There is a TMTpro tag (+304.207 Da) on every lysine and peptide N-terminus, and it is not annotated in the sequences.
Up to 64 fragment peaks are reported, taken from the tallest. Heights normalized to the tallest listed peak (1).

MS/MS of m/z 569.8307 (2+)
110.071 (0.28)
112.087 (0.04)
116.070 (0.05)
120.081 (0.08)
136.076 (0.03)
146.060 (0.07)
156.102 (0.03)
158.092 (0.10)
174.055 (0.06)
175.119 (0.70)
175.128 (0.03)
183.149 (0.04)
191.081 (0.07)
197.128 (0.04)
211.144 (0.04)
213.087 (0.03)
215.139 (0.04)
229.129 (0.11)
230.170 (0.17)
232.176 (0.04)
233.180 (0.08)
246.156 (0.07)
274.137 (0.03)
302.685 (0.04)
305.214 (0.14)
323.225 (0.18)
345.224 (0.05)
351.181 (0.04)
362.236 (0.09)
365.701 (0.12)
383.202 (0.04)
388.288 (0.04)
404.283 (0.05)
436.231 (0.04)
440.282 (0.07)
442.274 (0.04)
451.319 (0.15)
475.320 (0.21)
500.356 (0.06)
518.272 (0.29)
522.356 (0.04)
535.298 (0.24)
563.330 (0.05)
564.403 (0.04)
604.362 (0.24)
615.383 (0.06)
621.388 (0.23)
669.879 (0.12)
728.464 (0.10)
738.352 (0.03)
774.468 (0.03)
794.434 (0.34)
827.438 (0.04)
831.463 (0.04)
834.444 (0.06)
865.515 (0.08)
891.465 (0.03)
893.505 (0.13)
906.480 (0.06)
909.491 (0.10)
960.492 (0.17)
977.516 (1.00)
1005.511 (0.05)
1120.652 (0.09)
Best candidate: GLEW[Trp->Kynurenin]VAR
Assignment confidence: strong, 90%
Also possible: -
Modifications: oxidation to kynurenine on W4
Formula: C45[13C]7H84N12[15N]2O14
Explained intensity: 39%
Cleavages seen: 6 of 6
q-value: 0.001
Neutral mass: 1137.647 Da
Stretches of unproven order: none
Fragment ions: y1 (175.119), y2 (246.156), y3 (345.224), y4 (535.298), b1 (362.236), b2 (475.320), b3 (604.362), b4 (794.434), b5 (893.505), y1-NH3 (158.092), y2-NH3 (229.129), y4-NH3 (518.272), a5 (865.515), R-NH3 immonium (112.087), tag ion (305.214)

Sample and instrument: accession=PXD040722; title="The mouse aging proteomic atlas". In terms of species, the sample is from Mus musculus. Conditions of this sample: strain: C57BL/6J; genotype: wild type; mixed in run: ages 6, 15, 24 and 30 months. Proteolysis: trypsin. Instrument of acquisition: Orbitrap Fusion Lumos.